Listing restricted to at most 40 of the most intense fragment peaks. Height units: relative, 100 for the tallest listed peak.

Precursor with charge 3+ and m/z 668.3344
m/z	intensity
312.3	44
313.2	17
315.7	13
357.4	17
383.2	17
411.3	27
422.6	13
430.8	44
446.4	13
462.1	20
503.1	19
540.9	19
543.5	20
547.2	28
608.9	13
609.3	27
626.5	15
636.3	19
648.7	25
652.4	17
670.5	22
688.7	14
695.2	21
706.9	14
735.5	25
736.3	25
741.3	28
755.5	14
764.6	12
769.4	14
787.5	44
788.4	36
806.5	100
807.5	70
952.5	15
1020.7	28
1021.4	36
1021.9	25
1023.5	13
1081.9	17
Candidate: TGPTSMLVPVDVASGETWR, good
Modifications: none
Calculated mass: 2001.9830 Da
Intensity explained: 30%
Cleavages seen: 6 of 18
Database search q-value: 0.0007
Stretches of unproven order: T1-T4, S5-V8, P9-V10, D11-V12, S14-G15, E16-R19
Assignments: 357.4 (b4) | 540.9 (b11-H2O 2+) | 609.3 (y11 2+) | 670.5 (b7-H2O) | 706.9 (b15 2+) | 735.5 (y6) | 787.5 (b8) | 806.5 (y7) | 1020.7 (y9)

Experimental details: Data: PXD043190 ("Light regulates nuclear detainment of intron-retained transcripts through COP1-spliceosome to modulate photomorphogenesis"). The specimen is from Arabidopsis thaliana. Sample conditions: genotype: DCS4 overexpression (Flag tag); treatment: immunoprecipitation bait DCS4 (Flag tag). Proteins were subjected to digestion with trypsin. The spectra come from Orbitrap Fusion, and fragmentation was by HCD. Fragments were measured at unit resolution, so match them within 0.5 m/z.